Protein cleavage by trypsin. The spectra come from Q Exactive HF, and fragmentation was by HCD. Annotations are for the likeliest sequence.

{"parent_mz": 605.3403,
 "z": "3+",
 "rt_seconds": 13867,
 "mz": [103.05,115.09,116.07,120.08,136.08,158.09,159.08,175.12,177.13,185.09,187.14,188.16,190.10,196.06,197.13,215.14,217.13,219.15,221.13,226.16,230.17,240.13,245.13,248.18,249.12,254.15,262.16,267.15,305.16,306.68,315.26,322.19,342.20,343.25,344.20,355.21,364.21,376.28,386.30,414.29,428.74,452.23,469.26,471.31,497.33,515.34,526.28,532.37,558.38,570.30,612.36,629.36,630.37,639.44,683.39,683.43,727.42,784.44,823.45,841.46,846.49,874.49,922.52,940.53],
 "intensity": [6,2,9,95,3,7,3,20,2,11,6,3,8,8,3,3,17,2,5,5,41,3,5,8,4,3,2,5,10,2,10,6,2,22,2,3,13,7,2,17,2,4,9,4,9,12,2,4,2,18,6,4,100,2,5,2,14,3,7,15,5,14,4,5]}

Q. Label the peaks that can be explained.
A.
175.12,y1
322.19,y2
469.26,y3
570.30,y4
683.39,y5
342.20,y5 2+
784.44,y6
841.46,y7
940.53,y8
343.25,b1
414.29,b2
515.34,b3
630.37,b4
727.42,b5
874.49,b6
158.09,y1-NH3
305.16,y2-NH3
452.23,y3-NH3
823.45,y7-H2O
922.52,y8-H2O
497.33,b3-H2O
612.36,b4-H2O
315.26,a1
386.30,a2
846.49,a6
159.08,internal-GT
187.14,internal-TL-CO
197.13,internal-TL-H2O
215.14,internal-TL
217.13,internal-PF-CO
221.13,internal-TF-CO
245.13,internal-PF
249.12,internal-TF
344.20,internal-PFV
120.08,imm F
230.17,cleaved tag

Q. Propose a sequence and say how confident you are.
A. [TMT6plex]-IATDPFVGTLTFFR, firm